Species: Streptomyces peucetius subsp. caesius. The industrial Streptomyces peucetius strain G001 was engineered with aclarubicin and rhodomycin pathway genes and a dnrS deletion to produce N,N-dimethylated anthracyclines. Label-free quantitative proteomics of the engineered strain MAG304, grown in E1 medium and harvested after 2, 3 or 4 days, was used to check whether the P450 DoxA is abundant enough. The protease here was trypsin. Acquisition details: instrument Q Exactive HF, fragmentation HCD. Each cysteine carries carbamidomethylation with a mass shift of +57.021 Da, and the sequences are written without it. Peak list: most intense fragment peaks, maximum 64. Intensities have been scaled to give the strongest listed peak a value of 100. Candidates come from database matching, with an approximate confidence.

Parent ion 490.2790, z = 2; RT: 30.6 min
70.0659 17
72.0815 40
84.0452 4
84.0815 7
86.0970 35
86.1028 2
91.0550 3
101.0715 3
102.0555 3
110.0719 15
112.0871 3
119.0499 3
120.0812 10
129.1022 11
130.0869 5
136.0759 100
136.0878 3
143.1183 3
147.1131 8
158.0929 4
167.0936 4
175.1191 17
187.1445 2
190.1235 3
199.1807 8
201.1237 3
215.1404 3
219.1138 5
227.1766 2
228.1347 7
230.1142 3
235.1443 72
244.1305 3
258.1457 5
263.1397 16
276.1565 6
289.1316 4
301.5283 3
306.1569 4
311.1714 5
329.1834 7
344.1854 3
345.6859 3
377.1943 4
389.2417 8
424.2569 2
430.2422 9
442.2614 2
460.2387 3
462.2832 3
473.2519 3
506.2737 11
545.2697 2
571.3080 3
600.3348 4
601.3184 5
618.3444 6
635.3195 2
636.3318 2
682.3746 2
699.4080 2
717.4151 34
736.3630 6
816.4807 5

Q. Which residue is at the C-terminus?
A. That is lysine (K).

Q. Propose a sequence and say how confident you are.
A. YVVQTLEK
Probability correct: 99%

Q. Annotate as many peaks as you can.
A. immonium V = 72.0815; immonium E-H2O = 84.0452; immonium K-NH3 = 84.0815; immonium L/I = 86.0970; immonium Q = 101.0715; immonium E = 102.0555; y1-H2O = 129.1022; y1-NH3 = 130.0869; immonium Y = 136.0759; y1 = 147.1131; internal TL-CO = 187.1445; internal TL = 215.1404; internal VQ = 228.1347; internal QT = 230.1142; a2 = 235.1443; y2-H2O = 258.1457; b2 = 263.1397; y2 = 276.1565; internal VQT-H2O = 311.1714; internal VQT = 329.1834; internal TLE = 344.1854; y3 = 389.2417; y5-H2O = 600.3348; y5-NH3 = 601.3184; y5 = 618.3444; y6-H2O = 699.4080; y6 = 717.4151; y7 = 816.4807

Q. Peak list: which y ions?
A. y1, y2, y3, y5, y6 and y7.

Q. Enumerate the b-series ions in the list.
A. b2.